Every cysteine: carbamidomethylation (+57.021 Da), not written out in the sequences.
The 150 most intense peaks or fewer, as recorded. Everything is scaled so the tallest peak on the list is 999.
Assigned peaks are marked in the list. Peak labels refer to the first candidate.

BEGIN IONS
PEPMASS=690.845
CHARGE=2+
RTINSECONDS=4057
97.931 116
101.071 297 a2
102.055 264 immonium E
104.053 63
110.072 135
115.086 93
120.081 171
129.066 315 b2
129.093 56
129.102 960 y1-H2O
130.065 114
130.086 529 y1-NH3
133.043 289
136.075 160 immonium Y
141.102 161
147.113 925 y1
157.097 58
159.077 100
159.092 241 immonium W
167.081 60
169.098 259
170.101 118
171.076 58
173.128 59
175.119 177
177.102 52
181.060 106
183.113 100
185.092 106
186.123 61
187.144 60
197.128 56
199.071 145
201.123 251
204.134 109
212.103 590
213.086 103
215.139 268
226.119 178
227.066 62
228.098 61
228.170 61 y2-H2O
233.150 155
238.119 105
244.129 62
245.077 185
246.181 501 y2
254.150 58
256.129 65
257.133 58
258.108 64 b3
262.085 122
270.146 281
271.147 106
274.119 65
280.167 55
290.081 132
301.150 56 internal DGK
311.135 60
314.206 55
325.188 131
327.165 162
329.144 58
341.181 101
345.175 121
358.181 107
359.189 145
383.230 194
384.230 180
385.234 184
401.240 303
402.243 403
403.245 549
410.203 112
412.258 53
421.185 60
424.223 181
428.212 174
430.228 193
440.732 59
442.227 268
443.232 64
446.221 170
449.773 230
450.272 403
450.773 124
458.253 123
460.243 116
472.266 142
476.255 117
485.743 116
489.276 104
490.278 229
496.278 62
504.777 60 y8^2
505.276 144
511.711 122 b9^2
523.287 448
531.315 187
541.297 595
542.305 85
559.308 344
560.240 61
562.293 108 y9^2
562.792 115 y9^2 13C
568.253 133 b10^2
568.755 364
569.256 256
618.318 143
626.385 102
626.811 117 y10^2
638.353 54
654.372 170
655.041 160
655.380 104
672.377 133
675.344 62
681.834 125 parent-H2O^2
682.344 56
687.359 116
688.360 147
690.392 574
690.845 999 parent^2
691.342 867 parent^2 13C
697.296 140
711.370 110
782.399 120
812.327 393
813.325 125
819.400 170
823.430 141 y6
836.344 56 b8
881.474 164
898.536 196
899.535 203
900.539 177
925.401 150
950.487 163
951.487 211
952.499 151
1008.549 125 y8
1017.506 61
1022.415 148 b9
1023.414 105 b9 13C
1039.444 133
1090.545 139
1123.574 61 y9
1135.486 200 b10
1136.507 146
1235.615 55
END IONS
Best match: GAEDGKDYWLVK
Estimated probability: 99%
Formula: C63H93N15O20
Calculated mass: 1379.6721 Da
Matched intensity: 29%
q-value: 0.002
From protein: Cathepsin L (NEMVEDRAFT_v1g180651, A7RPY5)
Position in protein: 280-291
Protein's organism: Nematostella vectensis
Precursor neutral mass: 1379.675 Da

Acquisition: The sample comes from Nematostella vectensis. Digestion protease: trypsin. MS/MS on Q Exactive, fragmentation by HCD.